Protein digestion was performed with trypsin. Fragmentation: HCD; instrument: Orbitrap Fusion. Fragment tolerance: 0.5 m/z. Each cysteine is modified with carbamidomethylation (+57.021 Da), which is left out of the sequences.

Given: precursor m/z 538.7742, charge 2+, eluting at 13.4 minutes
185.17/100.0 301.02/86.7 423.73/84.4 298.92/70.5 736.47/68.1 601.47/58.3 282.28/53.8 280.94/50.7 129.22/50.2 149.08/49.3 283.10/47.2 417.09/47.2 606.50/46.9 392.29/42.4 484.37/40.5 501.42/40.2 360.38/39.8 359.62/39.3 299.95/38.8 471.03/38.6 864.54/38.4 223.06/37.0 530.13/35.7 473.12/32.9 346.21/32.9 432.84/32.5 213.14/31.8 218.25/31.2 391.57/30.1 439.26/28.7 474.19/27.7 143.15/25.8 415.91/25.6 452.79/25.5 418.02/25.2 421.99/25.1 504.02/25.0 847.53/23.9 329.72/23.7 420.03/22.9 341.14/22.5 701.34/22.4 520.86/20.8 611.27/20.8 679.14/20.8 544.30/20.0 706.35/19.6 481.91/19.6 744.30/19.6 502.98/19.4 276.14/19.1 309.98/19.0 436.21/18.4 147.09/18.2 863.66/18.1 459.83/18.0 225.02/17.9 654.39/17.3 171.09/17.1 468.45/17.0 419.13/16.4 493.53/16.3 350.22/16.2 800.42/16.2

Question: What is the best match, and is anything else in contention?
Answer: LVQGDM[+15.9949]AQAK - 99%

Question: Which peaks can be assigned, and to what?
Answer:
ion	m/z
a2	185.17
y7	736.47
y1-H2O	129.22
y4	417.09
y8	864.54
precursor-H2O²⁺	530.13
y3	346.21
y8²⁺	432.84
b2	213.14
y2	218.25
b3	341.14
y6	679.14
y1	147.09

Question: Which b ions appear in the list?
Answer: b2 and b3.